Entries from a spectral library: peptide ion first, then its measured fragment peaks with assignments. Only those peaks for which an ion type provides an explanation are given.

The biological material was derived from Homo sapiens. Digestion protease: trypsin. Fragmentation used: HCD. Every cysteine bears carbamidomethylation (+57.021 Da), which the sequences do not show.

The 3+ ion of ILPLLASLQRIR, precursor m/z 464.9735
175.119 7 y1
183.149 23 int LP-CO
199.181 32 a2
201.123 7 int SL
211.144 15 int LP
227.175 11 b2
324.228 3 b3
386.744 2 y6^2
389.583 19 y10^3
422.261 7 y7^2
478.804 41 y8^2
535.346 26 y9^2
574.863 2 y10-H2O^2
575.363 3 y10-NH3^2
583.873 100 y10^2
640.414 4 y11^2
668.418 2 y5-NH3
755.450 4 y6-NH3
772.480 2 y6
826.490 5 y7-NH3
843.514 2 y7
939.572 5 y8-NH3
Match probability: 99%

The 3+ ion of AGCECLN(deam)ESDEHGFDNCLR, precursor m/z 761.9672
101.072 8 a2
102.056 25 immonium E
110.072 25 immonium H
129.067 12 b2
133.044 96 immonium C(cam)
175.120 29 y1
190.064 6 int GC-CO
218.061 10 int GC
245.079 12 int N(deam)E
262.087 11 int CE-CO
289.098 76 b3
290.080 41 int CE
347.106 7 int GCE
418.140 12 b4
450.114 26 int CEC
562.281 47 y4
565.247 7 y9-H2O^2
578.173 9 b5
675.290 8 y11^2
739.807 32 y12^2
788.812 9 y13-NH3^2
797.324 100 y13^2
853.864 36 y14^2
881.402 68 y7
925.364 9 y15-NH3^2
933.876 26 y15^2
934.374 33 y15^2 13C
989.391 9 y16-H2O^2
998.391 28 y16^2
1018.461 12 y8
1147.499 8 y9
Match probability: 99%

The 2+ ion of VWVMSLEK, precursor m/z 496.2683
72.081 89 immonium V
84.045 1 immonium E-H2O
84.081 5 immonium K-NH3
86.097 8 immonium L/I
104.053 2 immonium M
129.103 6 y1-H2O
130.086 4 y1-NH3
147.113 10 y1
159.092 18 immonium W
173.129 4 int SL-CO
201.123 6 int SL
203.121 4 int VM-CO
219.081 2 int MS
231.116 5 int VM
243.134 4 int LE
258.162 68 a2
276.155 17 y2
286.155 70 b2
300.137 6 int VMS-H2O
314.153 4 int MSL-H2O
318.148 9 int VMS
330.167 5 int SLE
332.164 2 int MSL
385.225 6 b3
389.240 8 y3
431.235 3 int VMSL
438.221 7 y7-NH3^2
458.261 2 y4-H2O
461.206 5 int MSLE
476.272 27 y4
589.301 2 y5-H2O
607.313 46 y5
688.370 3 y6-H2O
706.381 100 y6
892.460 16 y7
Match probability: 99%

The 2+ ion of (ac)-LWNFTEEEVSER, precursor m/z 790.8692
120.081 20 immonium F
128.107 40 a1
159.092 22 immonium W
175.119 14 y1
301.130 10 int WN
314.186 30 a2
324.171 31 b2-H2O
342.181 35 b2
391.193 19 y3
456.224 40 b3
490.262 36 y4
603.292 10 b4
619.304 17 y5
748.347 25 y6
877.391 35 y7
978.438 79 y8
1125.507 63 y9
1222.523 19 y10-NH3
1239.549 100 y10
1425.637 9 y11
Match probability: 99%